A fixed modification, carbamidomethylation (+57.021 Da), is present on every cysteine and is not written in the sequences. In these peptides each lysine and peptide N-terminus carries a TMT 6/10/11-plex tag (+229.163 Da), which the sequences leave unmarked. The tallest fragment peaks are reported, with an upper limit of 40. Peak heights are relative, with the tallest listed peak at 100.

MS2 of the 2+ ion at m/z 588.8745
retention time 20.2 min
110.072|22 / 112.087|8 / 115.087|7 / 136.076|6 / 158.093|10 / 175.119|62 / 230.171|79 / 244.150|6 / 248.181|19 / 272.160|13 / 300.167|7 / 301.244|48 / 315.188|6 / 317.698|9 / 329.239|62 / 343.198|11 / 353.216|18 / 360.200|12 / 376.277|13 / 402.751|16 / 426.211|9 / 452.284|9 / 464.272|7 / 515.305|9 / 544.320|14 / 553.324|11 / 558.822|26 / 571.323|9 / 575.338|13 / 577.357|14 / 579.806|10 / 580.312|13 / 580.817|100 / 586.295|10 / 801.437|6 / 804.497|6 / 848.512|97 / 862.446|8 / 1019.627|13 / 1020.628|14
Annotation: {"175.119": "y1 +R", "848.512": "y8", "329.239": "b1 +V", "317.698": "b4++ +PAH", "353.216": "b5++ +A", "804.497": "b6 +V", "402.751": "b6++", "452.284": "b7++ +V", "158.093": "y1-NH3", "301.244": "a1", "110.072": "imm. H", "112.087": "imm. R-NH3", "230.171": "intact tag"}
Proposed sequence: VPAHAVVVR
Probability: 99%
Also possible: nothing close
Molecular formula: C51[13C]4H94N15[15N]O12
Calculated monoisotopic mass: 1175.7342 Da
Error: +0.2 ppm
Cleavages seen: 6 of 8
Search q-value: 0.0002
Protein: Melanotransferrin (Meltf, A6IRV3)
Location: 276-284
Species: Rattus norvegicus
Measured neutral mass: 1175.734 Da
Stretches of unproven order: P2-H4

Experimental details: organism=Rattus norvegicus. Conditions of this sample: material: adenohypophysis; multiplexed conditions: negative control and GnRH (gonadorelin) treated. Cleavage enzyme: trypsin. Mass spectrometer Q Exactive HF, fragmentation HCD.